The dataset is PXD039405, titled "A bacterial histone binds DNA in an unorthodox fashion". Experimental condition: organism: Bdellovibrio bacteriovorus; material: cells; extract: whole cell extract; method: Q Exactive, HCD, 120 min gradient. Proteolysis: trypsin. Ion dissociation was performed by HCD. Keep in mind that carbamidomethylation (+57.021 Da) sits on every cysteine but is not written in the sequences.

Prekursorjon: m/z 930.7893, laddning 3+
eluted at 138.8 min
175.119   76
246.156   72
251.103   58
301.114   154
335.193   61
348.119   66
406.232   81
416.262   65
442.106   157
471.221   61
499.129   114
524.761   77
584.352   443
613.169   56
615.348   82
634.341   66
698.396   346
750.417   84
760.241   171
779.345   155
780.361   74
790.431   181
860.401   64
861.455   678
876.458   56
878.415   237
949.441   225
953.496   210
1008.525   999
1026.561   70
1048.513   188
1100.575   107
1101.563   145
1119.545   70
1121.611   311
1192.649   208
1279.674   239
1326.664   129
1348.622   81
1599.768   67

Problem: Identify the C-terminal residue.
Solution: Arginine, symbol R.

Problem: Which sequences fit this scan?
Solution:
1) ALGM(ox)GDAFVAVANDYSAIFYNPAGLAR	high

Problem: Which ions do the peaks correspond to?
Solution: 175.119 (y1 +R) | 246.156 (y2 +A) | 416.262 (y4 +GL) | 584.352 (y6 +PA) | 698.396 (y7 +N) | 861.455 (y8 +Y) | 1008.525 (y9 +F) | 1121.611 (y10 +I) | 1192.649 (y11 +A) | 1279.674 (y12 +S) | 779.345 (b8) | 878.415 (b9 +V) | 949.441 (b10 +A) | 1048.513 (b11 +V) | 1119.545 (b12 +A) | 1348.622 (b14 +ND) | 860.401 (b9-18) | 251.103 (int YS) | 301.114 (int AND)